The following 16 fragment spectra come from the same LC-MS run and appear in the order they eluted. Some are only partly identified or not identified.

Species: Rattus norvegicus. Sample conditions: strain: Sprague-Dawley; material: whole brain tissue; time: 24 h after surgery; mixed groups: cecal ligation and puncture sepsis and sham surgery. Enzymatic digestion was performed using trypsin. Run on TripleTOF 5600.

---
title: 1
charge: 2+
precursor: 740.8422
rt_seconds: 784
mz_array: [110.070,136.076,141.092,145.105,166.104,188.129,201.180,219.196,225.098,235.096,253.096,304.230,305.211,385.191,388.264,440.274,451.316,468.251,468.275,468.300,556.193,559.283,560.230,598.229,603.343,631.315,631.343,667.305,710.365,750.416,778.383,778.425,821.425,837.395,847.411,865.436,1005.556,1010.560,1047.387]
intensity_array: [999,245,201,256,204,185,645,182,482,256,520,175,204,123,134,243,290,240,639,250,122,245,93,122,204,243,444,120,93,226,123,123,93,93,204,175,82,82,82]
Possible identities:
* (+304.21)-YYFSHDTDE (40%)
* other (60%)
Measured neutral mass: 1479.670 Da
Peak identities: [(110.070, "imm H"), (136.076, "imm Y"), (305.211, "cleaved tag"), (440.274, "a1"), (468.275, "b1"), (603.343, "a2"), (631.343, "b2"), (667.305, "b8++"), (750.416, "a3"), (865.436, "b4")]

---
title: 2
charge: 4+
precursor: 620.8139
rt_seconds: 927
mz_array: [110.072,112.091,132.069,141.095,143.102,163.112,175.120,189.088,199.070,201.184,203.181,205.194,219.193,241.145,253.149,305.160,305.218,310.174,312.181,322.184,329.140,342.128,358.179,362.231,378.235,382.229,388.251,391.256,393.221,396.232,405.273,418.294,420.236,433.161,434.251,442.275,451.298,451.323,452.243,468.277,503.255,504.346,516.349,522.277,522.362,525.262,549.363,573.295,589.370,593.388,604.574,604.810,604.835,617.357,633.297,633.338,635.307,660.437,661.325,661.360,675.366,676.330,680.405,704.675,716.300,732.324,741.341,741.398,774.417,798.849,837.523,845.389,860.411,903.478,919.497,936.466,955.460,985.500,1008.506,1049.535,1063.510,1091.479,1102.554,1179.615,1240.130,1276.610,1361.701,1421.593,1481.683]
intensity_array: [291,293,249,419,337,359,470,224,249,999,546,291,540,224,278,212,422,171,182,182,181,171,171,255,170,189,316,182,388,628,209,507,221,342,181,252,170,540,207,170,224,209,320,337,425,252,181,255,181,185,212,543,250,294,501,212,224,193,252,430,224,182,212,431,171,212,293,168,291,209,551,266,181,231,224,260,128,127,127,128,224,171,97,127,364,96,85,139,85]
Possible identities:
* (+304.21)-M(+15.99)K(+304.21)DTDSEEEIREAFR (99%)
Modifications: an iTRAQ 8-plex tag on the N-terminus, oxidation on M1 and an iTRAQ 8-plex tag on K2
Error: -8.4 ppm
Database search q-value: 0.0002
Measured neutral mass: 2479.226 Da
Order not fixed by the main ion series: T4-D5, S6-E7, I10-R11
Peak identities: [(175.120, "y1"), (305.160, "y2-NH3"), (322.184, "y2"), (393.221, "y3"), (396.232, "y6++"), (452.243, "b1"), (522.277, "y4"), (525.262, "y8++"), (604.810, "parent-CH4SO++++"), (633.297, "y10++"), (661.325, "y5-NH3"), (732.324, "y12-H2O++"), (741.341, "y12++"), (774.417, "y6-NH3"), (798.849, "y13++"), (845.389, "b9++"), (903.478, "y7-NH3"), (1049.535, "y8"), (1481.683, "y12")]

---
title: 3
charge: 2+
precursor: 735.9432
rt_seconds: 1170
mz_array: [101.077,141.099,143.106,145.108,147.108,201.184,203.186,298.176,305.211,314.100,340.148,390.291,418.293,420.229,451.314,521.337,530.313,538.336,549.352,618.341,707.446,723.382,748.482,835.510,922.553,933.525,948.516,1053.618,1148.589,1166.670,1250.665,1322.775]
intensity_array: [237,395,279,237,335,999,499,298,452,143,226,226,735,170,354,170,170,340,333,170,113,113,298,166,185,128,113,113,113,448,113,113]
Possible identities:
* (+304.21)-IMSSPLSK(+304.21) (95%)
Modifications: an iTRAQ 8-plex tag on the N-terminus and an iTRAQ 8-plex tag on K8
Error: -1.3 ppm
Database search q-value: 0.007
Measured neutral mass: 1469.872 Da
Order not fixed by the main ion series: P5-L6
Peak identities: [(298.176, "int SPL"), (305.211, "cleaved tag"), (418.293, "b1"), (451.314, "y1"), (521.337, "a2"), (748.482, "y4"), (835.510, "y5"), (922.553, "y6"), (933.525, "b6")]

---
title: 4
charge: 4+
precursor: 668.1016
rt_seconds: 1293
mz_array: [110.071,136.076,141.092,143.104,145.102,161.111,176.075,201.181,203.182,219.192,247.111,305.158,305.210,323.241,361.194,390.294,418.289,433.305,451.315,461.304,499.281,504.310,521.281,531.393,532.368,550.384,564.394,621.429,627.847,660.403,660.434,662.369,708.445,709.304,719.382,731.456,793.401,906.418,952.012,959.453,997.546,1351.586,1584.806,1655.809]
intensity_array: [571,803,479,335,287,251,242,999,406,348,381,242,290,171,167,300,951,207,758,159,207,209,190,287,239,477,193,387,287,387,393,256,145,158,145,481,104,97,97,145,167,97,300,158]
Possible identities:
* (+304.21)-LLEAHEEQNSEAYTEAVK(+304.21) (99%)
Modifications: an iTRAQ 8-plex tag on the N-terminus and an iTRAQ 8-plex tag on K18
Error: -1.2 ppm
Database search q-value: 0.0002
Measured neutral mass: 2668.377 Da
Order not fixed by the main ion series: L2-E3, H5-E6, E7-Q8, N9-E11, Y13-E15
Peak identities: [(110.071, "imm H"), (136.076, "imm Y"), (305.210, "cleaved tag"), (390.294, "a1"), (418.289, "b1"), (433.305, "y1-H2O"), (451.315, "y1"), (499.281, "b6++"), (550.384, "y2"), (621.429, "y3"), (627.847, "b8++"), (660.434, "b3"), (731.456, "b4"), (997.546, "b6"), (1584.806, "b11"), (1655.809, "b12")]

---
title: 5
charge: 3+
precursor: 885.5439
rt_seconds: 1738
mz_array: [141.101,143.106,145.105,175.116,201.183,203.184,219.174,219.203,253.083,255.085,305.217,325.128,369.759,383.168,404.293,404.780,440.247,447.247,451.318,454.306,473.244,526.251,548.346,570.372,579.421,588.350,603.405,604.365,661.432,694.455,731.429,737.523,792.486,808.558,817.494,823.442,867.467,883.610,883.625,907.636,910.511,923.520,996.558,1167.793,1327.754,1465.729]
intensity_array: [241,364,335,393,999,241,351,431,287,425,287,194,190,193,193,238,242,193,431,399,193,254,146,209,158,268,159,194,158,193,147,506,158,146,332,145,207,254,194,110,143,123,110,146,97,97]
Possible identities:
* (+304.21)-K(+304.21)AVLFC(+57.02)LSEDK(+304.21)K(+304.21) (99%)
Modifications: an iTRAQ 8-plex tag on the N-terminus, an iTRAQ 8-plex tag on K1, carbamidomethylation on C6, an iTRAQ 8-plex tag on K11 and an iTRAQ 8-plex tag on K12
Error: +7.0 ppm
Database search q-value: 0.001
Measured neutral mass: 2653.610 Da
Order not fixed by the main ion series: L4-F5, C6-D10
Peak identities: [(305.217, "cleaved tag"), (404.780, "b2++"), (451.318, "y1"), (454.306, "b3++"), (737.523, "b1"), (808.558, "b2"), (883.625, "y2"), (907.636, "b3"), (1167.793, "b5")]

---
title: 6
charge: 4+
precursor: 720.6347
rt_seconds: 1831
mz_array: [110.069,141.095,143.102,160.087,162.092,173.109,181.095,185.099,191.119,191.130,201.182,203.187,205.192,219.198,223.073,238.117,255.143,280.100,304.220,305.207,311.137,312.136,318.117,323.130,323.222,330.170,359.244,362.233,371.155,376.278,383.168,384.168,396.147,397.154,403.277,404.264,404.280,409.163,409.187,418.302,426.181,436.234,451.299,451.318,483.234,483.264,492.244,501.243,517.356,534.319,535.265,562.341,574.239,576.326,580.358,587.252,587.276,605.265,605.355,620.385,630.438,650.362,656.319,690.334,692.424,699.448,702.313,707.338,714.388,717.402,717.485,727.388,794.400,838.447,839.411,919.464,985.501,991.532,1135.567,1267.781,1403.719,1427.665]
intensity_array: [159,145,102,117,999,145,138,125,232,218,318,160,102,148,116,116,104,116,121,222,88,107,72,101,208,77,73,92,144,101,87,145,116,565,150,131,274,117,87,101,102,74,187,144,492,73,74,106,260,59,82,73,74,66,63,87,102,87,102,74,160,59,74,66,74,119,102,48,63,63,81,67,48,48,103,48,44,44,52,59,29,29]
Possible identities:
* (+304.21)-VIISAPSTDVPMFVMGVNHEK(+304.21) (65%)
* other (35%)
Measured neutral mass: 2878.510 Da
Peak identities: [(110.069, "imm H"), (404.280, "b1"), (451.318, "y1"), (517.356, "b2"), (562.341, "y2-H2O"), (580.358, "y2"), (630.438, "b3"), (717.485, "b4")]

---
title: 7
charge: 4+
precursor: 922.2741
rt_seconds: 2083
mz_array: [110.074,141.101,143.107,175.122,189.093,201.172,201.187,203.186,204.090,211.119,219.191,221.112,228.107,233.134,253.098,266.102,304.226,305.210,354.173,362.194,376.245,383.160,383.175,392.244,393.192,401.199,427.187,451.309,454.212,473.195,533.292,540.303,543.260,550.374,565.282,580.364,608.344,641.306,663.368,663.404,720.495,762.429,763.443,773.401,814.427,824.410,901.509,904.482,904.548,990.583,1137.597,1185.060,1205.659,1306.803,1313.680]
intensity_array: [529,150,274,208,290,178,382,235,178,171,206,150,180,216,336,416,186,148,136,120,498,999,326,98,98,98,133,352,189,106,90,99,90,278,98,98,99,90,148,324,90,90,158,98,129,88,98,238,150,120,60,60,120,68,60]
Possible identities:
* (+304.21)-STGLVLDSGATHTTAIPVHDGYVLQQGIVK(+304.21) (60%)
* other (40%)
Measured neutral mass: 3685.067 Da
Peak identities: [(110.074, "imm H"), (305.210, "cleaved tag"), (392.244, "b1"), (451.309, "y1"), (663.404, "b4"), (720.495, "y4"), (762.429, "y11++"), (814.427, "b14-H2O++"), (990.583, "b7"), (1205.659, "b10")]

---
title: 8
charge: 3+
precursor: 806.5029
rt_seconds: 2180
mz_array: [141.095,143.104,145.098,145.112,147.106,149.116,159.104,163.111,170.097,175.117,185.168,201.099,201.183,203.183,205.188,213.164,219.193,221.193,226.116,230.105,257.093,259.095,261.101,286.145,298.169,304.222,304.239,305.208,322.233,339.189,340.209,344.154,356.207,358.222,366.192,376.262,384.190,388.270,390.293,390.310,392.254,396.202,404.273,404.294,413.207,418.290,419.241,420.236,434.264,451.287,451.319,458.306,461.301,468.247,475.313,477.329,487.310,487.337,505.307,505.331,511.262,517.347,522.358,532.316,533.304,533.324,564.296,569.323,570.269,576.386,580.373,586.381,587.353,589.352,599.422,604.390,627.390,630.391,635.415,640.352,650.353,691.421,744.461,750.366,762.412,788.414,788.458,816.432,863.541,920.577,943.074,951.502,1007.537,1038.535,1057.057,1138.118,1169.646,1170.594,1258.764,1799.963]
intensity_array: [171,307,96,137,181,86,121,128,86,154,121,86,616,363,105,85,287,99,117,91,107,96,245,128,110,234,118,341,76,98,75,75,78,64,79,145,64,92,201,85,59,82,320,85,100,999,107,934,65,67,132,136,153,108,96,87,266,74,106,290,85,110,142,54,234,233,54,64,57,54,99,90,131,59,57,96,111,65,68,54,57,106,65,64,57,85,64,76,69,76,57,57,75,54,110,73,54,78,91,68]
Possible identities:
* (+304.21)-DLPPK(+304.21)PQLGDLLAK(+304.21) (99%)
Modifications: an iTRAQ 8-plex tag on the N-terminus, an iTRAQ 8-plex tag on K5 and an iTRAQ 8-plex tag on K14
Error: +1.9 ppm
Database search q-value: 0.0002
Measured neutral mass: 2416.487 Da
Order not fixed by the main ion series: P3-K5, P6-L8, D10-L12
Peak identities: [(420.236, "b1"), (451.319, "y1"), (505.331, "a2"), (522.358, "y2"), (533.324, "b2"), (580.373, "b5++"), (863.541, "y5"), (920.577, "y6"), (943.074, "y12++"), (1258.764, "y9")]

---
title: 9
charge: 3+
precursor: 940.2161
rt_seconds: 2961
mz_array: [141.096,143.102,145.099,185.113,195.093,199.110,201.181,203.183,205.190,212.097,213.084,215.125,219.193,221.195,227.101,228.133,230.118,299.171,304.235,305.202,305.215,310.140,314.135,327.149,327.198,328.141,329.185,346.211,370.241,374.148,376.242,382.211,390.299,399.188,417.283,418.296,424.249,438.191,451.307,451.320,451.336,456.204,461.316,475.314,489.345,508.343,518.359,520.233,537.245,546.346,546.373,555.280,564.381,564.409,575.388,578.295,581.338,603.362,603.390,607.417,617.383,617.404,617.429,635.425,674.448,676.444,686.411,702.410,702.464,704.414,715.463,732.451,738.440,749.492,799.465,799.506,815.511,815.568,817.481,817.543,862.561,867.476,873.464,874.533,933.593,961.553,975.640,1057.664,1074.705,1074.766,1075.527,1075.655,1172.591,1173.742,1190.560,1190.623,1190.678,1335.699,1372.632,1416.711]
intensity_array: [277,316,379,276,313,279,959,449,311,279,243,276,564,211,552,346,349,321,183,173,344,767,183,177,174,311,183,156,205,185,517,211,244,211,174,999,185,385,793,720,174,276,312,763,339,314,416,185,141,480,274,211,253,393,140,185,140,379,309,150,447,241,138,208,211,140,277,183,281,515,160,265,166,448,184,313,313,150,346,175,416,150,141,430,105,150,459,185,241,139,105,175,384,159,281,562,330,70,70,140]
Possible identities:
* (+304.21)-LGAASLGSNDPETQVVLINAIK(+304.21) (99%)
Modifications: an iTRAQ 8-plex tag on the N-terminus and an iTRAQ 8-plex tag on K22
Error: +7.2 ppm
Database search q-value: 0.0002
Measured neutral mass: 2817.626 Da
Order not fixed by the main ion series: L6-G7, N9-D10, P11-E12, T13-V15
Peak identities: [(299.171, "int INA"), (327.198, "int QVV"), (390.299, "a1"), (418.296, "b1"), (451.320, "y1"), (456.204, "int PETQ"), (475.314, "b2"), (518.359, "a3"), (546.346, "b3"), (564.409, "y2"), (617.383, "b4"), (635.425, "y3"), (686.411, "b5-H2O"), (704.414, "b5"), (732.451, "y4-NH3"), (749.492, "y4"), (799.506, "b6-H2O"), (862.561, "y5"), (874.533, "b7"), (961.553, "b8"), (975.640, "y6"), (1057.664, "y7-NH3"), (1074.705, "y7"), (1172.591, "b10-H2O"), (1190.623, "b10"), (1416.711, "b12")]

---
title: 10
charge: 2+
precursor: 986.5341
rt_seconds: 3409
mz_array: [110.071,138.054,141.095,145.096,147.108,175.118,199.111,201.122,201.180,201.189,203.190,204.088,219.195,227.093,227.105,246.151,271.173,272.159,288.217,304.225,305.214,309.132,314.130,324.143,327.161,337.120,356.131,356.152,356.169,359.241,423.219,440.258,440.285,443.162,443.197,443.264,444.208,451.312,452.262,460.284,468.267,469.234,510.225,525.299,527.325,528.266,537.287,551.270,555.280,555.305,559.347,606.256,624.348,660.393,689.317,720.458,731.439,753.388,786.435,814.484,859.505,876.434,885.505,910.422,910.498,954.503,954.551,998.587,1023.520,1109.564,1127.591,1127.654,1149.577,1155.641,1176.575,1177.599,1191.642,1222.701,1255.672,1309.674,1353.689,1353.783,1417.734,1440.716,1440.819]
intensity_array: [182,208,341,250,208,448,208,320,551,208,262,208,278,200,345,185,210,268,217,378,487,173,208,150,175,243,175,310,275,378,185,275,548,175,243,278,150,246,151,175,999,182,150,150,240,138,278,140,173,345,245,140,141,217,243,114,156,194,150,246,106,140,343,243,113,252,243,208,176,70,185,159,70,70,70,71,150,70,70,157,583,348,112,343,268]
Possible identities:
* (+304.21)-YSPEEIAM(+15.99)ATVTALR (99%)
Modifications: an iTRAQ 8-plex tag on the N-terminus and oxidation on M8
Error: +12.5 ppm
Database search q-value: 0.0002
Measured neutral mass: 1971.054 Da
Order not fixed by the main ion series: Y1-S2, P3-E4, E5-I6, A7-M8, A13-L14
Peak identities: [(175.118, "y1"), (271.173, "y2-NH3"), (305.214, "cleaved tag"), (359.241, "y3"), (440.285, "a1"), (443.264, "y4-NH3"), (460.284, "y4"), (537.287, "b2-H2O"), (555.305, "b2"), (559.347, "y5"), (660.393, "y6"), (731.439, "y7"), (1023.520, "b6"), (1177.599, "b8-CH4SO"), (1191.642, "y11"), (1417.734, "y13")]

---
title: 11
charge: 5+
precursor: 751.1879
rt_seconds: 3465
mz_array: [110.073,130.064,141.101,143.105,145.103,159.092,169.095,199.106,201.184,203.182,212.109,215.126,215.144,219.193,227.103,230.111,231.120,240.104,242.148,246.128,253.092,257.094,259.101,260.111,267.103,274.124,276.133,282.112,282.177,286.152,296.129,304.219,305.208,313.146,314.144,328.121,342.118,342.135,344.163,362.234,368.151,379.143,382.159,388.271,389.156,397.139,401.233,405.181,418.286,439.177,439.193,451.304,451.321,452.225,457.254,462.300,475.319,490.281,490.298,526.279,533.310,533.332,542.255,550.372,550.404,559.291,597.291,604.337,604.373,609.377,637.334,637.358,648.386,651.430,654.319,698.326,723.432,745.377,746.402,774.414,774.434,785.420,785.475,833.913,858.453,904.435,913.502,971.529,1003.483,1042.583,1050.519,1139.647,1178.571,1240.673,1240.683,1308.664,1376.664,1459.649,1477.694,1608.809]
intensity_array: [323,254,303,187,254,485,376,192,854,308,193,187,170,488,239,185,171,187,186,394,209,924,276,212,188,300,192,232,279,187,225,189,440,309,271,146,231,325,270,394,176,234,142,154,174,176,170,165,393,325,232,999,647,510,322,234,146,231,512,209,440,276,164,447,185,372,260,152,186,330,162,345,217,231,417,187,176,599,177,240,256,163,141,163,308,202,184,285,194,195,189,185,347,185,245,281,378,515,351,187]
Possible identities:
* (+304.21)-GQFHEFQESTIGAAFLTQTVC(+57.02)LDDTTVK(+304.21) (90%)
Modifications: an iTRAQ 8-plex tag on the N-terminus, carbamidomethylation on C21 and an iTRAQ 8-plex tag on K28
Error: +0.2 ppm
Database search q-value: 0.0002
Measured neutral mass: 3750.903 Da
Order not fixed by the main ion series: E5-F6, S9-I11, G12-A14, F15-T25, T26-V27
Peak identities: [(110.073, "imm H"), (362.234, "b1"), (451.321, "y1"), (462.300, "a2"), (490.298, "b2"), (609.377, "a3"), (637.358, "b3"), (651.430, "y3"), (654.319, "b8++"), (774.414, "b4"), (904.435, "b14++"), (1050.519, "b6"), (1178.571, "b7"), (1376.664, "b9-H2O"), (1477.694, "b10-H2O"), (1608.809, "b11")]

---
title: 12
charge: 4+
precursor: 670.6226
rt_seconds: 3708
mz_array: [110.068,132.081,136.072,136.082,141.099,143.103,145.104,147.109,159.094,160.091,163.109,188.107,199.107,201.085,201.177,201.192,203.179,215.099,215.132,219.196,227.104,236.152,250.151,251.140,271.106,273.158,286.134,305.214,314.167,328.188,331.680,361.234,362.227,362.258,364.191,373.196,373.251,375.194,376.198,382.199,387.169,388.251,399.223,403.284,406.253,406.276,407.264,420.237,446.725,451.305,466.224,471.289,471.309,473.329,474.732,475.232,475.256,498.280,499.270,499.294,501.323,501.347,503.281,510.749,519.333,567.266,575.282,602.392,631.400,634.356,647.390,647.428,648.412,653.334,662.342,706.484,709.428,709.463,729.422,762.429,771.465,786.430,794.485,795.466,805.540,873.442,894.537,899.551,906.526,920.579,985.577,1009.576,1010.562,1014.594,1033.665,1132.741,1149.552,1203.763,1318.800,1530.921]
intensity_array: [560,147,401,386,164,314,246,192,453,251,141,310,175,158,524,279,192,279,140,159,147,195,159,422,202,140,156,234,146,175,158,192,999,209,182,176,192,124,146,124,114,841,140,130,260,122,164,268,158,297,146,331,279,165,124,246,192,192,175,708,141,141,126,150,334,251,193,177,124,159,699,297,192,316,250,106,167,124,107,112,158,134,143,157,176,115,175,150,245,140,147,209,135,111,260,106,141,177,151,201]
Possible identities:
* (+304.21)-GHYTEGAELVDAVLDVVRK(+304.21) (99%)
Modifications: an iTRAQ 8-plex tag on the N-terminus and an iTRAQ 8-plex tag on K19
Error: -8.9 ppm
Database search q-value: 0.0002
Measured neutral mass: 2678.461 Da
Order not fixed by the main ion series: V17-K19
Peak identities: [(110.068, "imm H"), (250.151, "b2++"), (305.214, "cleaved tag"), (328.188, "int LVD"), (331.680, "b3++"), (362.227, "b1"), (373.196, "b4-H2O++"), (382.199, "b4++"), (399.223, "int LVDA"), (403.284, "y4++"), (446.725, "b5++"), (466.224, "b6-H2O++"), (471.289, "a2"), (475.232, "b6++"), (499.294, "b2"), (510.749, "b7++"), (575.282, "b8++"), (602.392, "y8++"), (634.356, "a3"), (706.484, "y3"), (709.428, "y10++"), (805.540, "y4"), (894.537, "y14++"), (920.579, "y5"), (1009.576, "y16++"), (1033.665, "y6"), (1132.741, "y7"), (1149.552, "b8"), (1203.763, "y8"), (1318.800, "y9")]

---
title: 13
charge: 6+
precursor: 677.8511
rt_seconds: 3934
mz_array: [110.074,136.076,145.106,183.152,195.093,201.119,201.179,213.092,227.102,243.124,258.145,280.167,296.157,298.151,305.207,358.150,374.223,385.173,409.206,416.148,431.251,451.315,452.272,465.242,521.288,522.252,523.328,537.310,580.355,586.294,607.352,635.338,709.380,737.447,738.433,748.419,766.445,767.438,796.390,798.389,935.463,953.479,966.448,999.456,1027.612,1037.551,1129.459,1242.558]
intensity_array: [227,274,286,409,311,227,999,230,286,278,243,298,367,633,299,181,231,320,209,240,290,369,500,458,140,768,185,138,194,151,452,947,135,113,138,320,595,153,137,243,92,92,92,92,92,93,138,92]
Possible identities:
* (+304.21)-C(+57.02)GLLPISPEALSLGEVAYHDYHGILVDEEEK(+304.21) (60%)
* other (40%)
Measured neutral mass: 4061.063 Da
Peak identities: [(110.074, "imm H"), (136.076, "imm Y"), (258.145, "int SLG"), (358.150, "int YHG"), (451.315, "y1"), (465.242, "b1"), (522.252, "b2"), (580.355, "y2"), (607.352, "a3"), (635.338, "b3"), (748.419, "b4"), (935.463, "y5-H2O"), (953.479, "y5")]

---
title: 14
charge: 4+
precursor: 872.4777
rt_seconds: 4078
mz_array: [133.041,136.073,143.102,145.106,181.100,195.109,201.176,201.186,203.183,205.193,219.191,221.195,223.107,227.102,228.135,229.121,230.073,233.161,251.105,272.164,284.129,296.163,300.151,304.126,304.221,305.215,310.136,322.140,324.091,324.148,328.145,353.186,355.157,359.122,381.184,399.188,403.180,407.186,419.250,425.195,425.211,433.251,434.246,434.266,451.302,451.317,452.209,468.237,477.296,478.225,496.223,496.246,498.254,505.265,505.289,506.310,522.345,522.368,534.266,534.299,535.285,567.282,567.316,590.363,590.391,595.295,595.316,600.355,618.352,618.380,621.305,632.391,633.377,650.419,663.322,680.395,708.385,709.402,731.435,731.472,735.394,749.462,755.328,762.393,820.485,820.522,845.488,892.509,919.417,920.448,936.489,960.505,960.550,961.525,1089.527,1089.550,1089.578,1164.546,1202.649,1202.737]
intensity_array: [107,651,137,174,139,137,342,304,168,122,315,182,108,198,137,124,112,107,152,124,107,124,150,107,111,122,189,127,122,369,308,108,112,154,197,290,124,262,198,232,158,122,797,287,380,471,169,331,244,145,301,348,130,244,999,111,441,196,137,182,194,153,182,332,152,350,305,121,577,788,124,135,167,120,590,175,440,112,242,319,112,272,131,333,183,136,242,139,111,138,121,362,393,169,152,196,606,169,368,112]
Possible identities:
* (+304.21)-EAILNDEIYC(+57.02)PPETAVLLASYAVQAK(+304.21) (90%)
Modifications: an iTRAQ 8-plex tag on the N-terminus, carbamidomethylation on C10 and an iTRAQ 8-plex tag on K26
Error: +6.9 ppm
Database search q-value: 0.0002
Measured neutral mass: 3485.882 Da
Order not fixed by the main ion series: E1-A2, D6-E7, Y9-Y21, A22-V23, Q24-A25
Peak identities: [(136.073, "imm Y"), (272.164, "int TAV"), (305.215, "cleaved tag"), (322.140, "int ASY"), (359.122, "int NDE"), (399.188, "int PETA"), (451.317, "y1"), (477.296, "a2"), (496.246, "int PPETA"), (498.254, "int PETAV"), (505.289, "b2"), (590.391, "a3"), (600.355, "b3-H2O"), (618.380, "b3"), (633.377, "y3-NH3"), (650.419, "y3"), (731.472, "b4"), (820.522, "y5"), (845.488, "b5"), (1089.578, "b7"), (1202.649, "b8")]

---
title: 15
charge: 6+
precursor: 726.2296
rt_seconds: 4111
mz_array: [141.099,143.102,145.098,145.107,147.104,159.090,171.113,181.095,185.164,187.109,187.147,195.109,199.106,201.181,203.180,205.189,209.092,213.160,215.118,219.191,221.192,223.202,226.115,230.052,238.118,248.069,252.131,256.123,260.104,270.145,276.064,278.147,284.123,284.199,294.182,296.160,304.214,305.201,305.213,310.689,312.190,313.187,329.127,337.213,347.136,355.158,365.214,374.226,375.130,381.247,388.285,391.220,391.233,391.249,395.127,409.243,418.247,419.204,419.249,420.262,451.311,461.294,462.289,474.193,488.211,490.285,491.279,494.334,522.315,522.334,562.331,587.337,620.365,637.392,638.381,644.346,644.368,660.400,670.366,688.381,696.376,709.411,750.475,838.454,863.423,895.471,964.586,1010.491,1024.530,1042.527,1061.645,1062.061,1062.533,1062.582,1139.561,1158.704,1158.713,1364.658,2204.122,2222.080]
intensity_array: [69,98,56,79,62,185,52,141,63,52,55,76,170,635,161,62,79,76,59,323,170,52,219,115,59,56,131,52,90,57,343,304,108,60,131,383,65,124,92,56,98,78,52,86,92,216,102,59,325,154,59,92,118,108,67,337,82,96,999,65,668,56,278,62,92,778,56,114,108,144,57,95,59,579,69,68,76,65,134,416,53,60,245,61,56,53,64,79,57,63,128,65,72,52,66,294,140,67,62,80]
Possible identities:
* (+304.21)-NAPTPQEFK(+304.21)EGEDAVIVC(+57.02)DVVSSLPPTIIWK(+304.21) (90%)
Modifications: an iTRAQ 8-plex tag on the N-terminus, an iTRAQ 8-plex tag on K9, carbamidomethylation on C18 and an iTRAQ 8-plex tag on K31
Error: -4.6 ppm
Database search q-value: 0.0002
Measured neutral mass: 4351.334 Da
Order not fixed by the main ion series: P5-E7, F8-V15, I16-L24, T27-I28
Peak identities: [(159.090, "imm W"), (310.689, "y2-NH3++"), (355.158, "int PQE"), (375.130, "int VC(+57.02)D"), (391.249, "a1"), (419.249, "b1"), (451.311, "y1"), (462.289, "a2"), (474.193, "int VC(+57.02)DV"), (488.211, "int IVC(+57.02)D"), (490.285, "b2"), (522.334, "y6-H2O++"), (587.337, "b3"), (620.365, "y2-NH3"), (637.392, "y2"), (670.366, "b4-H2O"), (688.381, "b4"), (709.411, "int EFK(+304.21)"), (750.475, "y3"), (838.454, "int EFK(+304.21)E"), (895.471, "b11-H2O++"), (964.586, "y5"), (1024.530, "b7-H2O"), (1042.527, "b7"), (1061.645, "y6"), (1158.713, "y7"), (2204.122, "b15-H2O"), (2222.080, "b15")]

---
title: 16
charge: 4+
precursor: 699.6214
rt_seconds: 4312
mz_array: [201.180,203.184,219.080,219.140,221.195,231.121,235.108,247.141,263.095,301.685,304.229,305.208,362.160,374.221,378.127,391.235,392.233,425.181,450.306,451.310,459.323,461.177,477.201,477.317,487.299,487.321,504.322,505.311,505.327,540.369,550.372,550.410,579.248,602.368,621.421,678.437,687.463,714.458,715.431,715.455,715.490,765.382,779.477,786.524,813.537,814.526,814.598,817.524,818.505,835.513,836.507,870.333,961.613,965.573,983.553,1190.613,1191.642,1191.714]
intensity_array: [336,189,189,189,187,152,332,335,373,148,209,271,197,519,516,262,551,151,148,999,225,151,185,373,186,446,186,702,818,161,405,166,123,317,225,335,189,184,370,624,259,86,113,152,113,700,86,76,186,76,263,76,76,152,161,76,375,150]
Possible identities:
* (+304.21)-SLPIVFDDFVDMEFGTGAVK(+304.21) (90%)
Modifications: an iTRAQ 8-plex tag on the N-terminus and an iTRAQ 8-plex tag on K20
Error: -5.3 ppm
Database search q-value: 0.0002
Measured neutral mass: 2794.456 Da
Order not fixed by the main ion series: F9-F14
Peak identities: [(305.208, "cleaved tag"), (378.127, "int FDD"), (392.233, "b1"), (451.310, "y1"), (487.321, "b2-H2O"), (505.327, "b2"), (550.372, "y2"), (602.368, "b3"), (621.421, "y3"), (678.437, "y4"), (687.463, "a4"), (715.455, "b4"), (779.477, "y5"), (814.526, "b5"), (818.505, "y6-H2O"), (836.507, "y6"), (961.613, "b6"), (965.573, "y7-H2O"), (1191.642, "b8")]